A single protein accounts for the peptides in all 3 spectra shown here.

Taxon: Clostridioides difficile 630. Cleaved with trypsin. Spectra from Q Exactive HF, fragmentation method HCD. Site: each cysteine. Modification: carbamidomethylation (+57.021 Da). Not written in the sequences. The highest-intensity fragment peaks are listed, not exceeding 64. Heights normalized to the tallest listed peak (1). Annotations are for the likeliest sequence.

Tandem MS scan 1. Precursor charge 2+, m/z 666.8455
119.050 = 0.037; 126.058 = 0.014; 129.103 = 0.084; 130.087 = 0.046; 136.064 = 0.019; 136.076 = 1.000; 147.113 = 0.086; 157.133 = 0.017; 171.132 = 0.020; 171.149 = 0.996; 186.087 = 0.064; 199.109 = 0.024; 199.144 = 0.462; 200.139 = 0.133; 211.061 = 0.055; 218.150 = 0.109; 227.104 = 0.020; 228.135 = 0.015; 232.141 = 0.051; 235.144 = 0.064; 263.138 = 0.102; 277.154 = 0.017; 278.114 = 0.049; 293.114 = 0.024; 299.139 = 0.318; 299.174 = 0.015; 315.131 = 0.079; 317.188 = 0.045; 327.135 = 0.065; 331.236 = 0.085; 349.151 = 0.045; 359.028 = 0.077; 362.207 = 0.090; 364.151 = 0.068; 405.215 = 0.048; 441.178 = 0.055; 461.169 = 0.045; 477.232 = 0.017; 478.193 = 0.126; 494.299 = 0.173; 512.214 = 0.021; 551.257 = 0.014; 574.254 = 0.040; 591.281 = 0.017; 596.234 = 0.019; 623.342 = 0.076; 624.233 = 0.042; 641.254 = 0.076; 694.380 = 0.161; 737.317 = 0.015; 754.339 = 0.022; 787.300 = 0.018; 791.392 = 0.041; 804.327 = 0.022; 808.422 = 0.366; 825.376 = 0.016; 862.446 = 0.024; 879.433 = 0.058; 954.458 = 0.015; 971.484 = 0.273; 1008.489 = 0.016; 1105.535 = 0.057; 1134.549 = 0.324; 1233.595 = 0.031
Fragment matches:
y1: 147.113
y2: 218.150
y3: 331.236
y4: 494.299
y5: 623.342
y6: 694.380
y7: 808.422
y8: 971.484
y9: 1134.549
b2: 199.144
b3: 362.207
y1-H2O: 129.103
y1-NH3: 130.087
y2-H2O: 200.139
y7-NH3: 791.392
y8-NH3: 954.458
a2: 171.149
internal-NA: 186.087
internal-VY-CO: 235.144
internal-VY: 263.138
internal-YL: 277.154
internal-YN: 278.114
internal-EY: 293.114
internal-YY-CO: 299.139
internal-NAE: 315.131
internal-YY: 327.135
internal-YNA: 349.151
internal-AEY: 364.151
internal-YYN: 441.178
internal-AEYL: 477.232
internal-YNAE: 478.193
internal-YYNA: 512.214
imm Y: 136.076
Candidate peptides:
1) VVYYNAEYLAK (confidence 0.99)

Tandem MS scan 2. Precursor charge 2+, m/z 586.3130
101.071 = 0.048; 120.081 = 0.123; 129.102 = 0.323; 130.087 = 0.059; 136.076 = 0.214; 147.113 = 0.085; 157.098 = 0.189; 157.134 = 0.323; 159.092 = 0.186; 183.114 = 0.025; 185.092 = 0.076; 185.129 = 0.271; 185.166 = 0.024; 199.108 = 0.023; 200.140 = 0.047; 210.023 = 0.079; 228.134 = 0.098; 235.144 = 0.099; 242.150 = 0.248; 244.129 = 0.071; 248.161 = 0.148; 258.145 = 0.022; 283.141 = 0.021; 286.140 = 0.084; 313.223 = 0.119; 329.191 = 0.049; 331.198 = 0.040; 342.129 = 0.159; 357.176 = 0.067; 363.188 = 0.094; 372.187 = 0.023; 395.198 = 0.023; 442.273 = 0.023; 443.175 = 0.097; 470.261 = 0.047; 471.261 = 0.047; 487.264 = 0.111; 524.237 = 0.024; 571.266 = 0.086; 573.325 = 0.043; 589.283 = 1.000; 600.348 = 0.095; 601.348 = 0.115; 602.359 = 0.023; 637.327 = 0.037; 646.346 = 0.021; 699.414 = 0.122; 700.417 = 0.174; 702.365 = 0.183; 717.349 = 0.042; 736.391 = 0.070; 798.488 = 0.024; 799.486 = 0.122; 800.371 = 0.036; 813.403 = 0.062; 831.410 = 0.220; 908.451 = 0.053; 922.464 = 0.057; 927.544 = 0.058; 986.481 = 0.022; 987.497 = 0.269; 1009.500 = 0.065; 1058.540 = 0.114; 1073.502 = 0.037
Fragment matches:
y1: 147.113
y2: 248.161
y3: 363.188
y5: 589.283
y6: 702.365
y7: 831.410
y9: 987.497
y10: 1058.540
b2: 185.129
b3: 242.150
b5: 470.261
y1-H2O: 129.102
y1-NH3: 130.087
y5-H2O^2: 286.140
y7-H2O: 813.403
a2: 157.134
internal-GV: 157.098
internal-AGV: 228.134
internal-PED: 342.129
internal-AGVE: 357.176
internal-PEDT: 443.175
Candidate peptides:
1) IAGVEIPEDTK (confidence 0.99)

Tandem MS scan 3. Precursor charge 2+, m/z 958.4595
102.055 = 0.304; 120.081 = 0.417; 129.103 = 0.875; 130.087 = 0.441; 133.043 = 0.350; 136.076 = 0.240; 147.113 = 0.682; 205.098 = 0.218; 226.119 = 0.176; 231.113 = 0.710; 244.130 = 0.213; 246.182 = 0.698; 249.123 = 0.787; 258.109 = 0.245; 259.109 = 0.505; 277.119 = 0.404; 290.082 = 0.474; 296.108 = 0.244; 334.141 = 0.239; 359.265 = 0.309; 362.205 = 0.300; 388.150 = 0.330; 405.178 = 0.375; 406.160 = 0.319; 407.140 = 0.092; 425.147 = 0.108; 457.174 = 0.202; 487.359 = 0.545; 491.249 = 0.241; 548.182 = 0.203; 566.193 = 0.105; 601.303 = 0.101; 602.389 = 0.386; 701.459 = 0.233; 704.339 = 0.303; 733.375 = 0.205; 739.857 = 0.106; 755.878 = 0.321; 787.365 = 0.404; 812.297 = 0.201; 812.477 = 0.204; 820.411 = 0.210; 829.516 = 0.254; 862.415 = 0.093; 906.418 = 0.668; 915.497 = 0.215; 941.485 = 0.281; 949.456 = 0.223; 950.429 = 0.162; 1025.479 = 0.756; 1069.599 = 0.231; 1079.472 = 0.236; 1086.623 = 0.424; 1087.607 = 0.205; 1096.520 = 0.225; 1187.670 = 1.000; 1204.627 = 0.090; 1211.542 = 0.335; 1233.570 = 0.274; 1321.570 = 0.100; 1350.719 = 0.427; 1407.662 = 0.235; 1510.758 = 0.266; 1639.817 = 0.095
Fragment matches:
y1: 147.113
y2: 246.182
y3: 359.265
y4: 487.359
y5: 602.389
y6: 701.459
y7: 829.516
y9: 1086.623
y10: 1187.670
y11: 1350.719
y12: 1510.758
y12^2: 755.878
y13: 1639.817
y13^2: 820.411
b2: 277.119
b3: 406.160
b4: 566.193
y1-H2O: 129.103
y1-NH3: 130.087
y7-NH3: 812.477
y9-NH3: 1069.599
b2-H2O: 259.109
b3-H2O: 388.150
b4-H2O: 548.182
b6-H2O: 812.297
a1: 102.055
a2: 249.123
parent-H2O^2: 949.456
internal-DK: 244.130
internal-QE: 258.109
internal-EC: 290.082
internal-CYT-H2O: 407.140
internal-CYT: 425.147
imm F: 120.081
imm C(cam): 133.043
imm Y: 136.076
Candidate peptides:
1) EFECYTQEQVDKIVK (confidence 0.99)

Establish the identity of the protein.
Succinate-semialdehyde dehydrogenase (NAD(P)+) (sucD, Q185L7).

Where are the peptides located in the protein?
EFECYTQEQVDKIVK (29-43), VVYYNAEYLAK (48-58), IAGVEIPEDTK (313-323).

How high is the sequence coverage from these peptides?
37 of 463 residues covered (8%).